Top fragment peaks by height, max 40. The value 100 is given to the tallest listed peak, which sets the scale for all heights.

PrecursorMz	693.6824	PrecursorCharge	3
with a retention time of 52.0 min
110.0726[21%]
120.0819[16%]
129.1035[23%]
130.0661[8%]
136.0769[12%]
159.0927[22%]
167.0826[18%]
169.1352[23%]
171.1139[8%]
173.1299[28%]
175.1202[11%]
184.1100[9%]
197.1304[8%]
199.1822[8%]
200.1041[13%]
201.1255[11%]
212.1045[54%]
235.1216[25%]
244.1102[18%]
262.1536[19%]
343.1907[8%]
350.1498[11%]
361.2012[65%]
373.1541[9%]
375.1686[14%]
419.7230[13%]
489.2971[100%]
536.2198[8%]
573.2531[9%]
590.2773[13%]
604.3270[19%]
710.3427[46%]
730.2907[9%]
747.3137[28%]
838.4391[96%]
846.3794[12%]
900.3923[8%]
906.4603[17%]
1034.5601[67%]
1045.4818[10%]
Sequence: PNYGWEVAQPVPHDWRK (0.99)
Modifications: none
Formula: C97H135N27O25
Monoisotopic mass: 2078.0122 Da
Precursor error: +6.3 ppm
Protein's organism: Homo sapiens
Precursor neutral mass: 2078.025 Da
Order taken from the database: P1-N2, G4-E6, A8-Q9, P10-V11, P12-H13, W15-K17
Peak identities:
110.0726 Imm-H
129.1035 y1-18
136.0769 Imm-Y
159.0927 Imm-W
169.1352 internal PV-28
171.1139 internal VA
184.1100 a2
197.1304 internal PV
200.1041 internal AQ
212.1045 b2
235.1216 internal PH
244.1102 internal GW
343.1907 internal WR
350.1498 internal PHD
373.1541 internal GWE
375.1686 b3
419.7230 y6^2+
489.2971 y3
536.2198 internal YGWE
604.3270 y4
730.2907 b6-17
747.3137 b6
838.4391 y6
846.3794 b7
900.3923 b8-17
1034.5601 y8
1045.4818 b9

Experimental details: Sampled organism(s): Homo sapiens. MS/MS fragmentation: HCD.